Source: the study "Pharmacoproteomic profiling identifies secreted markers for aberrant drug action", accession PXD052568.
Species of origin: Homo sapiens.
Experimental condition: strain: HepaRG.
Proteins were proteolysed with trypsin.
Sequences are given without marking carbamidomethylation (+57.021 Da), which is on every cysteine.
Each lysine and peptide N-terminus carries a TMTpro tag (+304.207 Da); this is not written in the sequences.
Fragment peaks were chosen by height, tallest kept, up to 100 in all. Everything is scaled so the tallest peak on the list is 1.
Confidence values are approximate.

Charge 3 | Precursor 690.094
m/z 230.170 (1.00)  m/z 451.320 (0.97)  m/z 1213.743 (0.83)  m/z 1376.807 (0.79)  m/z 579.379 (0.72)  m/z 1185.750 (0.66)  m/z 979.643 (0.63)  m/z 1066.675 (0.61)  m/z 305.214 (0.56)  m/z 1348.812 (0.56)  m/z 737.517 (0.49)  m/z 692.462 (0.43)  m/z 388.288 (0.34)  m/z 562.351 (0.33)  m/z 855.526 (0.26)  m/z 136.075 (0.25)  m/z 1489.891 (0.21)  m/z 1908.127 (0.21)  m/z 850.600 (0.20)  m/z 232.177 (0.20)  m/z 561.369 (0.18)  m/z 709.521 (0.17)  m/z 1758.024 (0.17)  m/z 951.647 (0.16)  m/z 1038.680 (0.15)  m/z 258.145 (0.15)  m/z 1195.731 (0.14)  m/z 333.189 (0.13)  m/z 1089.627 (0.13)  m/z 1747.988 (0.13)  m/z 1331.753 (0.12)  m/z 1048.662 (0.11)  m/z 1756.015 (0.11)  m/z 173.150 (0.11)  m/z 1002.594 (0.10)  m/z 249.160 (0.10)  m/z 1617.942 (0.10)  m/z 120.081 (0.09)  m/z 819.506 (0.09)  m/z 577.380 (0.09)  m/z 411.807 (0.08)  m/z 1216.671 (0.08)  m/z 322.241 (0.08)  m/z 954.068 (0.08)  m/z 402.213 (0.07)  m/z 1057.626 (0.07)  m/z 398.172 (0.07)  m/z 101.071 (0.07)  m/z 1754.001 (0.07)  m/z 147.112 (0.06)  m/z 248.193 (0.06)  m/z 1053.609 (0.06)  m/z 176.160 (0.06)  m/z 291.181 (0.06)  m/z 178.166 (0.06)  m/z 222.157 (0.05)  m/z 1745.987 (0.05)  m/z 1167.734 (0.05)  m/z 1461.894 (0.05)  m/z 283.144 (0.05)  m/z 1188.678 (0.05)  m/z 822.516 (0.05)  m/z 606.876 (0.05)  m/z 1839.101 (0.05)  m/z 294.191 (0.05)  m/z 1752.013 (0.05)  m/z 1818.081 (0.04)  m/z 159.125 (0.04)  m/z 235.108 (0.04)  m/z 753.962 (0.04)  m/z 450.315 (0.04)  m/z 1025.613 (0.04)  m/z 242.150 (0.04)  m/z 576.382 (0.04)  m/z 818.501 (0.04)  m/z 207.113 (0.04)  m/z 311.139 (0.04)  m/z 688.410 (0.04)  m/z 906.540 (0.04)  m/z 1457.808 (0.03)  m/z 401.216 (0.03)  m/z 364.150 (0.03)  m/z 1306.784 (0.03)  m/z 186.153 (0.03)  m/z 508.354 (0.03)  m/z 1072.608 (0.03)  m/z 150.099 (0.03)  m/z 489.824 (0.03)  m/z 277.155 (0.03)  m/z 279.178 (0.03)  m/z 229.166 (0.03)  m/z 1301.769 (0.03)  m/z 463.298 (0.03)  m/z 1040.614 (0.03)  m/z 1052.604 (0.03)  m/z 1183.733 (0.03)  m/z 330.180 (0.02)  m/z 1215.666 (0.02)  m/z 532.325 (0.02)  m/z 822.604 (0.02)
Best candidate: KLESFYIQK 99%
Elemental formula: C79[13C]21H161N15[15N]6O24
Intensity explained: 68%
Backbone bonds with an ion: 8 of 8
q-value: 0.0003
Taxon: Homo sapiens
Order taken from the database: none
Peak assignments:
451.320: y1
579.379: y2
692.462: y3
855.526: y4
1002.594: y5
1089.627: y6
1331.753: y8
737.517: b1
850.600: b2
979.643: b3
1066.675: b4
1213.743: b5
1376.807: b6
1489.891: b7
1617.942: b8
561.369: y2-18
562.351: y2-17
1072.608: y6-17
1048.662: b4-18
1195.731: b5-18
709.521: a1
822.604: a2
951.647: a3
1038.680: a4
1185.750: a5
1348.812: a6
1461.894: a7
207.113: SF-28 internal
235.108: SF internal
242.150: IQ internal
249.160: YI-28 internal
277.155: YI internal
283.144: FY-28 internal
311.139: FY internal
364.150: ESF internal
398.172: SFY internal
101.071: immonium Q
120.081: immonium F
136.075: immonium Y
305.214: whole tag